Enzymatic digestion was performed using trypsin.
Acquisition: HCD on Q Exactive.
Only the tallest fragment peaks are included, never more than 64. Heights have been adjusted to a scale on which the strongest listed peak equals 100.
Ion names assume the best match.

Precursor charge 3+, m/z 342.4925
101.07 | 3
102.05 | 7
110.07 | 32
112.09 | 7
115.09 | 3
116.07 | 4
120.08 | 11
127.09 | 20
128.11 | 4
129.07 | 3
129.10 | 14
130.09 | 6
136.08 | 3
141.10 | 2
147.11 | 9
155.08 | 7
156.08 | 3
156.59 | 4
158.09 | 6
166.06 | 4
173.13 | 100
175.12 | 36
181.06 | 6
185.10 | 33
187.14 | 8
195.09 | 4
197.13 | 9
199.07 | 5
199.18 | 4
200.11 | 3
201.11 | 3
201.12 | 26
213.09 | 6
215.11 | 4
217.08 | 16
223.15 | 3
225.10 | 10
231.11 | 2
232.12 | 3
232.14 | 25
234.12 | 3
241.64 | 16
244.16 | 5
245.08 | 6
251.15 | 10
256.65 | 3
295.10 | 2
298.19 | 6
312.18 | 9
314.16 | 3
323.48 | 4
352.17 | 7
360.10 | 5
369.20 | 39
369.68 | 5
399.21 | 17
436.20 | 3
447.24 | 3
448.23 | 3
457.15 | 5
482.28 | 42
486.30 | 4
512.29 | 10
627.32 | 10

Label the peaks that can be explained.
immonium E	102.05
immonium H	110.07
immonium R-NH3	112.09
a2	127.09
b2	155.08
y2++	156.59
y1-NH3	158.09
y1	175.12
y3++	200.11
y4++	256.65
y2	312.18
y5++	314.16
y8+++	323.48
internal-DED	360.10
y6-H2O++	369.68
y3	399.21
y7++	436.20
internal-PDED	457.15
y4	512.29
y5	627.32

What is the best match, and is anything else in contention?
GPDEDLSHR (99%)